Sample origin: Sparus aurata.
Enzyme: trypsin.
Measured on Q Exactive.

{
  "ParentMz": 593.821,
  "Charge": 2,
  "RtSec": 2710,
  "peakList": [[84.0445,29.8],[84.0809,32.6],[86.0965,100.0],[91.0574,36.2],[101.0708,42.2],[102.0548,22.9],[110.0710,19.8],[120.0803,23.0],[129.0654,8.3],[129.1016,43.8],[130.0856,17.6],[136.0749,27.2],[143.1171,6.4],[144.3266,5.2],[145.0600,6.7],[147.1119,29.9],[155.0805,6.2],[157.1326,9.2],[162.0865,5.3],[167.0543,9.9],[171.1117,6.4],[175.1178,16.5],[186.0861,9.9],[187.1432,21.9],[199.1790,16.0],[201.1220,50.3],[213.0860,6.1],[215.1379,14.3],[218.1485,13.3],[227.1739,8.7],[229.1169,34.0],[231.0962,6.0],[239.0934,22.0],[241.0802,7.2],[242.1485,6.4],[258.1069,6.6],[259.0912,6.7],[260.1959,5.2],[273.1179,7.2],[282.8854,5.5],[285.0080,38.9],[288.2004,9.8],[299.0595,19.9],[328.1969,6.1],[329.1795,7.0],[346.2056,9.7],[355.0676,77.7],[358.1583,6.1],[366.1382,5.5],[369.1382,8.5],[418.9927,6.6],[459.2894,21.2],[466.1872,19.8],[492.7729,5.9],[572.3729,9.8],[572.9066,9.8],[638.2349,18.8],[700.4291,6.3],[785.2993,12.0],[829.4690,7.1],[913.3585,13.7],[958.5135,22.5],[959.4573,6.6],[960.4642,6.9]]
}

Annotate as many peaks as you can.
y1	147.1119
y2	218.1485
y3	346.2056
y4	459.2894
y5	572.3729
y6	700.4291
y7	829.4690
y8	958.5135
b2	229.1169
b3	358.1583
y1-H2O	129.1016
y1-NH3	130.0856
y3-H2O	328.1969
y3-NH3	329.1795
a2	201.1220
imm E-H2O	84.0445
imm K-NH3	84.0809
imm L/I	86.0965
imm Q	101.0708
imm E	102.0548

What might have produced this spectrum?
VEEEQILQAK (99%)